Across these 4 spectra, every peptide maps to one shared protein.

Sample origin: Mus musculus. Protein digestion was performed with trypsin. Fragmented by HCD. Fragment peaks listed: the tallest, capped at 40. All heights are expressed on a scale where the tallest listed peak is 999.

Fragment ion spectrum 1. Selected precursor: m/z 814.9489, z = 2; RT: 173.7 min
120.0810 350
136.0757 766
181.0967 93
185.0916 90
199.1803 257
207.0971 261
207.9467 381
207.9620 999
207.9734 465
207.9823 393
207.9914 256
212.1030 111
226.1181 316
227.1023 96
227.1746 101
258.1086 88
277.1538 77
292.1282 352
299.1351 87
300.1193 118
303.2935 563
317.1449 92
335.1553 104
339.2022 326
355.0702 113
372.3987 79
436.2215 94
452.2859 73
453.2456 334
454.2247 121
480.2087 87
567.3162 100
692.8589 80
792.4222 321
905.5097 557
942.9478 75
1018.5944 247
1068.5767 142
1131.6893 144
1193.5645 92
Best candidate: ILPQINPELLYQTS (prob. 99%)
Annotated peaks: 136.0757: immonium Y, 199.1803: a2, 207.0971: y2, 227.1746: b2, 317.1449: y3-H2O, 335.1553: y3, 339.2022: LPQ internal, 452.2859: b4, 453.2456: PQIN internal, 480.2087: y4-H2O, 905.5097: b8, 1018.5944: b9

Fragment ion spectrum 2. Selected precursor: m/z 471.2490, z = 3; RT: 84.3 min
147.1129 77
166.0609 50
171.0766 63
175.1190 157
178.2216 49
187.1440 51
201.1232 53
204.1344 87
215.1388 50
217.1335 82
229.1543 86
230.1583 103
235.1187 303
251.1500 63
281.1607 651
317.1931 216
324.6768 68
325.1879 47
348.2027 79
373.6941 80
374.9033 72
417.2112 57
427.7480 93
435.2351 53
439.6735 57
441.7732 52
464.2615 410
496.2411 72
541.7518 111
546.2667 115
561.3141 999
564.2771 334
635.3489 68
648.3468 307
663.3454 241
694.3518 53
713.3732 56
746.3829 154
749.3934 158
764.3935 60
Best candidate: PHLSEVTSPFAAR (prob. 99%)
Annotated peaks: 175.1190: y1, 201.1232: LS internal, 235.1187: b2, 251.1500: HL internal, 281.1607: y5++, 317.1931: y3, 324.6768: y6++, 348.2027: b3, 373.6941: b7-H2O++, 417.2112: b8-H2O++, 435.2351: b4, 464.2615: y4, 546.2667: b5-H2O, 561.3141: y5, 564.2771: b5, 635.3489: a6, 648.3468: y6, 663.3454: b6, 746.3829: b7-H2O, 749.3934: y7, 764.3935: b7

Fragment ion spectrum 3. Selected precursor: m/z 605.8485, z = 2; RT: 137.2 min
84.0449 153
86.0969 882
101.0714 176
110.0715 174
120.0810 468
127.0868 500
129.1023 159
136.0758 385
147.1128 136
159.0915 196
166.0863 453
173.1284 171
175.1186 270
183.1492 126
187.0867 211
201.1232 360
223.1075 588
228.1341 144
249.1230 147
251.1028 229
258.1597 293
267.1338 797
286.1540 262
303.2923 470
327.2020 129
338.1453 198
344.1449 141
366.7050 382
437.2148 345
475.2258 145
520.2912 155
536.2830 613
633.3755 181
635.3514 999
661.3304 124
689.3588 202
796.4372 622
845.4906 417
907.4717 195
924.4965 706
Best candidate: AEHVVVPIVTF (prob. 90%)
Annotated peaks: 84.0449: immonium E-H2O, 86.0969: immonium L/I, 110.0715: immonium H, 120.0810: immonium F, 166.0863: y1, 173.1284: VT-CO internal, 201.1232: VT internal, 249.1230: y2-H2O, 267.1338: y2, 338.1453: b3, 366.7050: b7++, 437.2148: b4, 536.2830: b5, 635.3514: b6, 845.4906: b8

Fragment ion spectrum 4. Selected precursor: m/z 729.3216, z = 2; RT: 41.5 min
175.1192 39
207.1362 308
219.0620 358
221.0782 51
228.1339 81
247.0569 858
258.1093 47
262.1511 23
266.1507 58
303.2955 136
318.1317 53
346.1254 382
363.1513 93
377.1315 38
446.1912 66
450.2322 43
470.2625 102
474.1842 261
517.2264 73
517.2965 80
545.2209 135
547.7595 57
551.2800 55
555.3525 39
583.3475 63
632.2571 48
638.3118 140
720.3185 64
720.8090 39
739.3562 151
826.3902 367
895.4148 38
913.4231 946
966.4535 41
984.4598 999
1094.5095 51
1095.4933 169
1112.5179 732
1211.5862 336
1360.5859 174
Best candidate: PC(+45.99)VQASSTSTSTSR (prob. 99%)
Annotated peaks: 175.1192: y1, 219.0620: a2, 228.1339: VQ internal, 247.0569: b2, 262.1511: y2, 318.1317: a3, 346.1254: b3, 363.1513: SSTS internal, 377.1315: C(+45.99)VQ internal, 446.1912: a4, 450.2322: y4, 474.1842: b4, 517.2264: a5, 545.2209: b5, 547.7595: y11-H2O++, 551.2800: y5, 632.2571: b6, 638.3118: y6, 720.3185: prec-H2O++, 720.8090: prec-NH3++, 739.3562: y7, 826.3902: y8, 895.4148: y9-H2O, 913.4231: y9, 966.4535: y10-H2O, 984.4598: y10, 1094.5095: y11-H2O, 1095.4933: y11-NH3, 1112.5179: y11, 1211.5862: y12, 1360.5859: y13

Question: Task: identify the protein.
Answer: MORC family CW-type zinc finger protein 3 (Morc3, F7BJB9).

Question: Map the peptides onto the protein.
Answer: AEHVVVPIVTF (140-150), ILPQINPELLYQTS (485-498), PHLSEVTSPFAAR (514-526), PCVQASSTSTSTSR (625-638).

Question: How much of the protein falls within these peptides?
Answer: They account for 52 of the protein's 942 residues (6%).